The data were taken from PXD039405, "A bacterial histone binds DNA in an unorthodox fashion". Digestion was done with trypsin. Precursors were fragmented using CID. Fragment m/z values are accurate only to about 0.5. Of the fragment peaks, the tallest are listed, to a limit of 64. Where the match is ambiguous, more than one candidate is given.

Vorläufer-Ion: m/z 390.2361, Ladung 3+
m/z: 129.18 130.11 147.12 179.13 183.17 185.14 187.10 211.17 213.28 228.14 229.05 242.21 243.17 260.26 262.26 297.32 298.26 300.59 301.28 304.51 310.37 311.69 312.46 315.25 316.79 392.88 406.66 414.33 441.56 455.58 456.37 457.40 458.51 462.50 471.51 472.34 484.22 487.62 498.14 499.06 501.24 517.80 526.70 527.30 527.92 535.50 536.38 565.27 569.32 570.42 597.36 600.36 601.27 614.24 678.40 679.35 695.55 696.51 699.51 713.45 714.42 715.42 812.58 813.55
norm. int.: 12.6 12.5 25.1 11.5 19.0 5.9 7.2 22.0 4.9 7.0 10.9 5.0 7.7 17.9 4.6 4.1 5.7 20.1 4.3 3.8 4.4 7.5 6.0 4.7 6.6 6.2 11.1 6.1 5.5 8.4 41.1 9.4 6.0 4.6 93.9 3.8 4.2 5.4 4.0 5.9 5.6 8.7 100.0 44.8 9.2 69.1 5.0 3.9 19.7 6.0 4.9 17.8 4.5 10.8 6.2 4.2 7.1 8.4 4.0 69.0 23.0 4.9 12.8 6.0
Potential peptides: {"VQK[Carboxymethyl]GELVPLK": "55%", "another sequence or form": "45%"}
Precursor neutral mass: 1167.686 Da
Assigned peaks: 129.18 = y1-18, 147.12 = y1, 179.13 = y3(2+), 211.17 = b2-17, 228.14 = b2, 242.21 = y2-18, 260.26 = y2, 300.59 = b5(2+), 406.66 = b7(2+), 414.33 = b3, 455.58 = b8(2+), 456.37 = y4, 457.40 = y4 isotope, 471.51 = y8(2+), 535.50 = y9(2+), 569.32 = y5, 570.42 = y5 isotope, 600.36 = b5, 601.27 = b5 isotope, 713.45 = b6, 714.42 = b6 isotope, 812.58 = b7, 813.55 = b7 isotope